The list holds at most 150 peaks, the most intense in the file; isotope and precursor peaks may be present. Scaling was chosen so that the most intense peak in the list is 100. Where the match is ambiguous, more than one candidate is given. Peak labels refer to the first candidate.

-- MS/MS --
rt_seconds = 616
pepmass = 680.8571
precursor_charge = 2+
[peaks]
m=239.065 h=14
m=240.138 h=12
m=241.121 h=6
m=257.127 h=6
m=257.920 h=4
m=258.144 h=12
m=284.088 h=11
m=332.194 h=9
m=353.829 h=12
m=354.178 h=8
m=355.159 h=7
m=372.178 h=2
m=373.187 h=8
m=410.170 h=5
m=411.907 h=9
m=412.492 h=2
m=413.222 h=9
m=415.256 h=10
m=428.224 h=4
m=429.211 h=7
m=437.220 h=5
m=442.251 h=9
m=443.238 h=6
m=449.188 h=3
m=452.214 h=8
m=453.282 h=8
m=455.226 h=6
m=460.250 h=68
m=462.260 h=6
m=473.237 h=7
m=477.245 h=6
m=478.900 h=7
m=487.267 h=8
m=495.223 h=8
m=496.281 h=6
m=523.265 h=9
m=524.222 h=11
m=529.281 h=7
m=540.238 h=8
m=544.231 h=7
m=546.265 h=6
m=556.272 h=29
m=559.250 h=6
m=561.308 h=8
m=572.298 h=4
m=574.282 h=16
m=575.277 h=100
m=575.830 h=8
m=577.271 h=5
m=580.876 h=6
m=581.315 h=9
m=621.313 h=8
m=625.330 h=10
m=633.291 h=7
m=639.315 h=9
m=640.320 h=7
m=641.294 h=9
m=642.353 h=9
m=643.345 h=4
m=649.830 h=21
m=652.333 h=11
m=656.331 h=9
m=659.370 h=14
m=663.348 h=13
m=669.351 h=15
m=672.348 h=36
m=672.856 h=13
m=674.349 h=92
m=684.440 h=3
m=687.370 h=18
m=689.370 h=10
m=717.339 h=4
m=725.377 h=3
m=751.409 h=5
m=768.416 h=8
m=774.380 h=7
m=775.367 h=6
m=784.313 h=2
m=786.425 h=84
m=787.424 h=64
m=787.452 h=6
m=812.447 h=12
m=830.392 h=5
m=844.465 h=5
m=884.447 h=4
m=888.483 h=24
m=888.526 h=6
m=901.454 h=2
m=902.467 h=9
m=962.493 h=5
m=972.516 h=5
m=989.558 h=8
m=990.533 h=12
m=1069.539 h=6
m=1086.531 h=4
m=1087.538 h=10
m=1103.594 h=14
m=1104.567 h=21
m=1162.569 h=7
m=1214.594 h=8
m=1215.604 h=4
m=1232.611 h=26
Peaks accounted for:
332.194 → y3 +GQK
460.250 → y5 +GA
575.277 → y6 +D
674.349 → y7 +V
888.483 → y9 +TI
1232.611 → y12 +ENT
258.144 → b2 +KE
473.237 → b4 +NT
574.282 → b5 +T
687.370 → b6 +I
786.425 → b7 +V
901.454 → b8 +D
1086.531 → b11 +GAG
1214.594 → b12 +Q
656.331 → y7-H2O
972.516 → y10-NH3
240.138 → b2-H2O
241.121 → b2-NH3
354.178 → b3-H2O
355.159 → b3-NH3
455.226 → b4-H2O
556.272 → b5-H2O
669.351 → b6-H2O
768.416 → b7-H2O
884.447 → b8-NH3
659.370 → a6
672.348 → precursor-NH3++
415.256 → int. TTIV
787.424 → b7 M+1
1215.604 → b12 M+1
Shortlist:
- KENTTIVDGAGQK 0.99
PTMs: none
Elemental formula: C56H97N17O22
Error: +0.2 ppm
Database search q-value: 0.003
From protein: Chaperonin GroEL (groEL, P0CB35)
Taxon: Brucella abortus
Precursor neutral mass: 1359.700 Da
Termini: one end was not made by the enzyme
Order not fixed by the main ion series: N3-T4, G9-A10

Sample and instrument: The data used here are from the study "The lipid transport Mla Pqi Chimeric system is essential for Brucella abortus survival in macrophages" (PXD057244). The sample was prepared from Brucella abortus. The sample: material: cell lysate; extract: Strep-tag affinity pull-down of MpcA (MagStrep XT beads). Enzyme: trypsin. Acquisition was done on timsTOF Pro.